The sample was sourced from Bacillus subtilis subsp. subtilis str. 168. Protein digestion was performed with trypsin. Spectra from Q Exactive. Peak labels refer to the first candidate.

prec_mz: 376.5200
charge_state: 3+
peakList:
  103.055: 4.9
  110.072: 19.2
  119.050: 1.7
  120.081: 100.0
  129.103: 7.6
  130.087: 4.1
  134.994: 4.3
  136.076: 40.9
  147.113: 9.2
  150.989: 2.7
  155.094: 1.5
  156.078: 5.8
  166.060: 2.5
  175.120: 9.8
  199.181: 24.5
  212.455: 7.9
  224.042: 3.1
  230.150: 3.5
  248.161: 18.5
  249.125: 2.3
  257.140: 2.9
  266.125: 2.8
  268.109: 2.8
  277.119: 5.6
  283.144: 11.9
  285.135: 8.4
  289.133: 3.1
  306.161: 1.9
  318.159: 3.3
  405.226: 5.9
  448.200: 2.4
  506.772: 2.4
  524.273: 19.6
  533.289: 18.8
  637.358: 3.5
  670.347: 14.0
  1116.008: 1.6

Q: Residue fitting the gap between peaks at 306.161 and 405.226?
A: Observed difference: 99.065. Matching residue: valine (V). Residue mass: 99.068.

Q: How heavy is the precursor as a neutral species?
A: 1126.538 Da, obtained as 3 × (m/z − 1.00728).

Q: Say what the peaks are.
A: 175.120: y1 +R | 306.161: y2 +M | 405.226: y3 +V | 533.289: y4 +Q | 670.347: y5 +H | 289.133: y2-NH3 | 283.144: a2 | 257.140: internal-FH-CO | 266.125: internal-HQ | 285.135: internal-FH | 448.200: internal-YFH | 110.072: Imm-H | 120.081: Imm-F | 136.076: Imm-Y

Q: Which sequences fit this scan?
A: FYFHQVMR 99%

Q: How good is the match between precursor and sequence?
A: The theoretical value, m/z 376.5200, yields a relative error of 0.0 ppm.

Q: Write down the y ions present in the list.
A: y1, y2, y3, y4 and y5.

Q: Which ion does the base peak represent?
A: For m/z 120.081, the assignment is Imm-F: the immonium ion of phenylalanine.

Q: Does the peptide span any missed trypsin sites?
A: It has none.